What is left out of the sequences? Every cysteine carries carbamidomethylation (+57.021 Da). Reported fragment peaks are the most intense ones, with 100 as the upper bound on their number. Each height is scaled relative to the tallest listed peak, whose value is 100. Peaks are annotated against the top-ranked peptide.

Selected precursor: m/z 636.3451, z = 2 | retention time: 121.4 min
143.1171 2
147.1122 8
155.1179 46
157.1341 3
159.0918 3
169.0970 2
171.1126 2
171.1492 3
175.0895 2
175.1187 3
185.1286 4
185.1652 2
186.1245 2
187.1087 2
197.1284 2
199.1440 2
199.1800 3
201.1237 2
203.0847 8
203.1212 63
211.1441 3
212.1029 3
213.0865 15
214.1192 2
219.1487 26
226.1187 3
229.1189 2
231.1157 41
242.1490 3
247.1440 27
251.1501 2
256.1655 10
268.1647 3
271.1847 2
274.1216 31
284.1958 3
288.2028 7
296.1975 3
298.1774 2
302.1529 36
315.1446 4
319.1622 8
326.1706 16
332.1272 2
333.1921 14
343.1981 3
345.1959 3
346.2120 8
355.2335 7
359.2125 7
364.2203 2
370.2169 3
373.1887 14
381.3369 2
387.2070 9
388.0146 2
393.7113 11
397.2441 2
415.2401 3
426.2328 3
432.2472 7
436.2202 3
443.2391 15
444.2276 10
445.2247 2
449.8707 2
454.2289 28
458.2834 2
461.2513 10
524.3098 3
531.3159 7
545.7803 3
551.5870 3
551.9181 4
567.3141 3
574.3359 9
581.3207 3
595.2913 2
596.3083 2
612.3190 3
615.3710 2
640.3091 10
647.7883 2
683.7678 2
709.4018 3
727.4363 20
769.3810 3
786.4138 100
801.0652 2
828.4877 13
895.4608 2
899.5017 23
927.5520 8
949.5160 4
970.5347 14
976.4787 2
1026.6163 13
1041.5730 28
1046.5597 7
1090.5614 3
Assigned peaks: y1+ (147.1122), y2+ (333.1921), y3+ (461.2513), y4+ (574.3359), y6+ (786.4138), y6++ (393.7113), y7+ (899.5017), y8+ (970.5347), y9+ (1041.5730), b2+ (231.1157), b3+ (302.1529), b4+ (373.1887), y3-H2O+ (443.2391), y3-NH3+ (444.2276), y6-NH3+ (769.3810), a2+ (203.1212), a4+ (345.1959), int(AL-CO) (157.1341), int(MA-CO) (175.0895), int(AL) (185.1286), int(DI-CO) (201.1237), int(MA) (203.0847), int(LP) (211.1441), int(PD) (213.0865), int(DI) (229.1189), int(IQ) (242.1490), int(AAL) (256.1655), int(MAA) (274.1216), int(QW) (315.1446), int(LPD) (326.1706), int(MAAL) (387.2070), int(PDIQ) (454.2289), int(PDIQW) (640.3091), imm W (159.0918)
Leading candidate: VMAALPDIQWK
Probability correct: 99%
Next best: -
PTMs: none
Monoisotopic mass: 1270.6744 Da
Matched intensity: 62%
Cleavages seen: 8 of 10
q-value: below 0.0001
Observed mass: 1270.676 Da

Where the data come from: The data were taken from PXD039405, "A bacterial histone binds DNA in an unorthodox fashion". Sample details: organism: Bdellovibrio bacteriovorus; material: cells; extract: whole cell extract; method: Q Exactive, HCD, 120 min gradient. Enzyme: trypsin. Frag. method: HCD.